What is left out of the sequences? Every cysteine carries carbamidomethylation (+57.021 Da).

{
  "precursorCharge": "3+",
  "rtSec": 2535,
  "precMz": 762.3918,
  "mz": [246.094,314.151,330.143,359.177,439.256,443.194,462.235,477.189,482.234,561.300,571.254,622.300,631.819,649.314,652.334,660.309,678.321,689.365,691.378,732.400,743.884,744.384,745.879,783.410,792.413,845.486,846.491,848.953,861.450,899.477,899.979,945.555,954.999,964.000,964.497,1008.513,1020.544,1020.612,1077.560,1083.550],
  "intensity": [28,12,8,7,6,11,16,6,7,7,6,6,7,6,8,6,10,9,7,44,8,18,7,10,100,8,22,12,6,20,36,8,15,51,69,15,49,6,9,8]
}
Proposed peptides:
* MNIETIPHLEVFTAQVWEK (prob. 0.99)
Chemical formula: C105H161N25O30S
Bonds covered: 12 of 18
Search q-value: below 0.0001
Measured neutral mass: 2284.154 Da
Order not fixed by the main ion series: H8-V11, T13-A14, W17-K19
Annotation: y3 at 462.235; y4 at 561.300; y5 at 689.365; y7 at 861.450; y8 at 1008.513; y12^2 at 743.884; y13^2 at 792.413; y14^2 at 848.953; y15^2 at 899.477; y16^2 at 964.000; y17^2 at 1020.544; y18^2 at 1077.560; b2 at 246.094; b3 at 359.177; y13-H2O^2 at 783.410; y16-H2O^2 at 954.999; b5-H2O at 571.254; y15^2 M+1 at 899.979; y16^2 M+1 at 964.497

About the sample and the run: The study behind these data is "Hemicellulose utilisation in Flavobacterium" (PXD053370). Organism: Flavobacterium sp. F52. Experimental condition: strain: DSM2064 (UW101); material: whole cells; medium: minimal A medium with xyloglucan. The protease used was trypsin. Instrument = Orbitrap Fusion.